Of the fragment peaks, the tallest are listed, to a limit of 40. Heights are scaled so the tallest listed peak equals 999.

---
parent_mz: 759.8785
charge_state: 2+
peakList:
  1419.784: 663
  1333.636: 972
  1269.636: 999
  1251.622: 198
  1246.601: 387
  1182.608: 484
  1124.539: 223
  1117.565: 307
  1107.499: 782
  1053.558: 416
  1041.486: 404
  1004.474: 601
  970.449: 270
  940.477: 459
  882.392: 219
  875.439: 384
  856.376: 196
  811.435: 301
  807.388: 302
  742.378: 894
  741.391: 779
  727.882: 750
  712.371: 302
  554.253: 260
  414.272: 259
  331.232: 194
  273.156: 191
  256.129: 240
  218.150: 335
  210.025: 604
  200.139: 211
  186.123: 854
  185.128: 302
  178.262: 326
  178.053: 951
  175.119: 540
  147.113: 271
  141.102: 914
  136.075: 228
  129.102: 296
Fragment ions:
147.113 y1
218.150 y2
331.232 y3
712.371 y6
875.439 y7
1004.474 y8
1117.565 y9
1246.601 y10
1333.636 y11
186.123 b1
273.156 b2
807.388 b6
970.449 b7
1041.486 b8
129.102 y1-H2O
200.139 y2-H2O
414.272 y4-CH4SO
811.435 y7-CH4SO
940.477 y8-CH4SO
1053.558 y9-CH4SO
1182.608 y10-CH4SO
1269.636 y11-CH4SO
256.129 b2-NH3
727.882 p-CH4SO++
136.075 immonium Y
Sequence: [Carbamidomethyl]-KSEIEYYAM[Oxidation]LAK (moderate, 80%); alternatively K[Carbamidomethyl]SEIEYYAM[Oxidation]LAK (very weak, 5%)
The fragments leave the site open.
Organism: Mus musculus | Precursor neutral mass: 1517.742 Da

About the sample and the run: Sample source (organism): Mus musculus. Proteolysis: trypsin. Which instrument? Orbitrap Fusion Lumos. Fragment m/z values are singly charged equivalents where a charge could be assigned, and as recorded otherwise.